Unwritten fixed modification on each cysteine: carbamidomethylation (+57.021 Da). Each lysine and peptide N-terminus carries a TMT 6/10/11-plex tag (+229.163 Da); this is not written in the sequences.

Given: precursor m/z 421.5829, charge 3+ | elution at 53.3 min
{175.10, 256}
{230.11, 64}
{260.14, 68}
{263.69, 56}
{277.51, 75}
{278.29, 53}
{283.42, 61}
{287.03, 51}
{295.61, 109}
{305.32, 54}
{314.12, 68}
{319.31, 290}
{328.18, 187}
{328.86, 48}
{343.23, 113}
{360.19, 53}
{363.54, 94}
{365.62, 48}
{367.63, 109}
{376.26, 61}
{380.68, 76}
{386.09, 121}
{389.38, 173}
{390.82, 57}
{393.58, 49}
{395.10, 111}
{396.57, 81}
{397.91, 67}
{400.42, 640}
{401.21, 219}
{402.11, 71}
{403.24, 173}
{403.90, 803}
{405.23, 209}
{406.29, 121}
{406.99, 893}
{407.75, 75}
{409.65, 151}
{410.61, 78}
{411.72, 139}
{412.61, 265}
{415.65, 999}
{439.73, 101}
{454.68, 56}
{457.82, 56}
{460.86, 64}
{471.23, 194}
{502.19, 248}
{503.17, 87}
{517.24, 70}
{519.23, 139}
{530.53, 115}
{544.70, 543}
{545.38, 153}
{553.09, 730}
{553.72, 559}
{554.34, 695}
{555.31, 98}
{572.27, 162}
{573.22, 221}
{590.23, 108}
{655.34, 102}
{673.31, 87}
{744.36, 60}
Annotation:
m/z 175.10: y1
m/z 260.14: y4 2+
m/z 295.61: y5 2+
m/z 314.12: y2-NH3
m/z 328.18: b4-H2O 2+
m/z 343.23: b1
m/z 396.57: y7 2+
m/z 415.65: precursor-H2O 3+
m/z 460.86: y8 2+
m/z 471.23: b2
m/z 519.23: y4
m/z 544.70: b8 2+
m/z 572.27: b3
m/z 590.23: y5
m/z 655.34: b4-H2O
m/z 673.31: b4
m/z 744.36: b5
Candidates, best first:
1) LQTTATSRR - 99%
Chemical formula: C49[13C]4H96N17[15N]O17
Calculated mass: 1261.7305 Da
Matched intensity: 28%
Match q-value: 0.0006
From protein: Fatty acid synthase (Fasn, P12785)
Order not shown by the fragments: T6-R8

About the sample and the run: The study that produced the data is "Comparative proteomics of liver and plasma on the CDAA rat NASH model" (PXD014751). The material is from Rattus norvegicus. Experimental condition: strain: Han Wistar (RjHan:WI); time: 12 weeks on diet; diet: CDAA and CSAA animals mixed in one TMT plex. The proteins were cleaved with trypsin. Instrument = Orbitrap Fusion Lumos; fragmentation = CID. Fragment m/z values are accurate only to about 0.5.